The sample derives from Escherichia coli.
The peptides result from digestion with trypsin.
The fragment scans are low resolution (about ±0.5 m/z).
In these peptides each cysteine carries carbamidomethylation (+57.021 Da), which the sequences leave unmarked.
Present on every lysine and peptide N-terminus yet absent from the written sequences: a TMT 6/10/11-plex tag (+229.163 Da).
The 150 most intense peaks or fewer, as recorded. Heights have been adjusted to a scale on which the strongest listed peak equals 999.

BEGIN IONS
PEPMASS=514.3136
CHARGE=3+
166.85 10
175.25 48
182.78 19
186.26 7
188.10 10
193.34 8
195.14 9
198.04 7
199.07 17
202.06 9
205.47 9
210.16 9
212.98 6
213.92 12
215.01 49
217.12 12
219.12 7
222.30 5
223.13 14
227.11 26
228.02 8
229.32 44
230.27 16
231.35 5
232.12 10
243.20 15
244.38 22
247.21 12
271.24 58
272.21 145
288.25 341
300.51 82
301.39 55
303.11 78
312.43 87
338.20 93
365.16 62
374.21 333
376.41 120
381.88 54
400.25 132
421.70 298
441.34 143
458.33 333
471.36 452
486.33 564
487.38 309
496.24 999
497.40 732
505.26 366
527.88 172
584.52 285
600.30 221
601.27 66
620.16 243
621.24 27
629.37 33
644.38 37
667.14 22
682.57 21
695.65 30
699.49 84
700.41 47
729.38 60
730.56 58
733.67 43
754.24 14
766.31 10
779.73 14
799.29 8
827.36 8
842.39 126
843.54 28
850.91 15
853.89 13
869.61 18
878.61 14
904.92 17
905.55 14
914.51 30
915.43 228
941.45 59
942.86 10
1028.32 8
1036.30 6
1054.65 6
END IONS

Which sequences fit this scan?
- LEQELVLLAQR [99%]

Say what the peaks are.
303.11	y2
374.21	y3
421.70	b5(2+)
471.36	y8(2+) or b6(2+)
527.88	b7(2+)
584.52	b8(2+)
600.30	y5 or b3
620.16	b9(2+)
699.49	y6
700.41	y6 iso1
729.38	b4
842.39	b5
843.54	b5 iso1

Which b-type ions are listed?
b4, b5, b7, b8 and b9.

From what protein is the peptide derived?
Endoribonuclease YicC (yicC, P23839), residues 201 to 211.